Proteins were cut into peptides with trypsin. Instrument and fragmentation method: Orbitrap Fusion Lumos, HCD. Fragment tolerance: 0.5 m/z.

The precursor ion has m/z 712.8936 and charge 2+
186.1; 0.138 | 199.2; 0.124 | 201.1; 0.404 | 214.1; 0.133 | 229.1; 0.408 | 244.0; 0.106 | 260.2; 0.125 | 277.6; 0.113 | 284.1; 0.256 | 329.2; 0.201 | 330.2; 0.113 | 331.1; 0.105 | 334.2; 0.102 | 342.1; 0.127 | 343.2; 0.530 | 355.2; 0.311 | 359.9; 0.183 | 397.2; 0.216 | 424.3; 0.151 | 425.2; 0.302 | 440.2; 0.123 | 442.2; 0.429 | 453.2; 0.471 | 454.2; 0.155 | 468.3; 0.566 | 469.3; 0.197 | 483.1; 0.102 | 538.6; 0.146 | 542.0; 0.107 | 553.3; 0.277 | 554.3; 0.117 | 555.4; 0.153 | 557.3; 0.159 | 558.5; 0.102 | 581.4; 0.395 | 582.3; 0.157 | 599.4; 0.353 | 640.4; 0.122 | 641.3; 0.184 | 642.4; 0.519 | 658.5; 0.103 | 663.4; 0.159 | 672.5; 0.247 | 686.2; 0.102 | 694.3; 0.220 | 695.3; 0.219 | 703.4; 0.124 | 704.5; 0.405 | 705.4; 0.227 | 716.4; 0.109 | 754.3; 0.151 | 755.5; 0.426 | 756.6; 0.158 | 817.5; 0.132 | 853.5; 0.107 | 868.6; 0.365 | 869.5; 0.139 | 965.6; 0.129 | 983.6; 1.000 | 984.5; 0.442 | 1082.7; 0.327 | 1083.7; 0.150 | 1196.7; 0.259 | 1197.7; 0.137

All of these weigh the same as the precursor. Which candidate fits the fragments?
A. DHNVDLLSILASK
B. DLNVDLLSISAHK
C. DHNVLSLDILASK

B

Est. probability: 99%
Annotated peaks:
  284.1 y(2)
  355.2 y(3)
  555.4 y(5)
  642.4 y(6)
  755.5 y(7)
  868.6 y(8)
  983.6 y(9)
  1082.7 y(10)
  542.0 y(10)^2
  1196.7 y(11)
  229.1 b(2)
  343.2 b(3)
  557.3 b(5)
  853.5 b(8)-NH3
  201.1 a(2)
  424.3 b(4)-H2O or y(4)-H2O
  425.2 b(4)-NH3 or y(4)-NH3
  442.2 y(4) or b(4)
  965.6 b(9)-H2O or y(9)-H2O
  756.6 y(7)+i
  869.5 y(8)+i
  984.5 y(9)+i
  1083.7 y(10)+i
  1197.7 y(11)+i